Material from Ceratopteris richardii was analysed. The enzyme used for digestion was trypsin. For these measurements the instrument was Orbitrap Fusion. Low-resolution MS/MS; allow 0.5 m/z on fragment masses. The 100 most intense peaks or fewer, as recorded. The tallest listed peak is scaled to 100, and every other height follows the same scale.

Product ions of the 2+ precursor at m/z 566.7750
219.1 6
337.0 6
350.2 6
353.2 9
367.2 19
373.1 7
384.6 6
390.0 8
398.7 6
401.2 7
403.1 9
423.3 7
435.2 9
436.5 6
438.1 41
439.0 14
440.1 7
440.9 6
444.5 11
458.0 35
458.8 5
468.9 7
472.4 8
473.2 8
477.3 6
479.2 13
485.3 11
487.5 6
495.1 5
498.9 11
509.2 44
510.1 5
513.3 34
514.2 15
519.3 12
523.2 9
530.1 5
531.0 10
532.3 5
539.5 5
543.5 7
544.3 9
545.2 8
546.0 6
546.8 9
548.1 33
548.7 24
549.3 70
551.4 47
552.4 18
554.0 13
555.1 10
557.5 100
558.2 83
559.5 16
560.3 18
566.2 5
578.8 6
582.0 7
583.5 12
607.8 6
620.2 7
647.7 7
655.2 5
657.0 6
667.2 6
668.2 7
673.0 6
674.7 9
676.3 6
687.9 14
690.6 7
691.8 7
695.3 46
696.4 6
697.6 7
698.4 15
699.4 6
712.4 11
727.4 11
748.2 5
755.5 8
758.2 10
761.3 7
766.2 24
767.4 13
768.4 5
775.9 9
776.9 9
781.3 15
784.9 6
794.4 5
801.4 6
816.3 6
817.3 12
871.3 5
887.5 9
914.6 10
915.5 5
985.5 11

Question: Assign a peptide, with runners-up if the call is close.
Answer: FAESFLAPNH
Confidence: firm, 99%

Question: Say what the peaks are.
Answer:
  367.2 y3
  438.1 y4
  551.4 y5
  698.4 y6
  914.6 y8
  458.0 y8++
  985.5 y9
  219.1 b2
  435.2 b4
  695.3 b6
  557.5 p-H2O++
  439.0 y4 isotope
  552.4 y5 isotope
  696.4 b6 isotope
  699.4 y6 isotope
  915.5 y8 isotope

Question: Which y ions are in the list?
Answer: y3, y4, y5, y6, y8 and y9.

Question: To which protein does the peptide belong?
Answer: Desiccation-related protein PCC13-62 (KP509_19G026500, A0A8T2SMW8), residues 326 to 335.

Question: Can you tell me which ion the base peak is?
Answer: It is p-H2O++ at m/z 557.5: the whole peptide after loss of water.

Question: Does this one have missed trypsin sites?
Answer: No, none.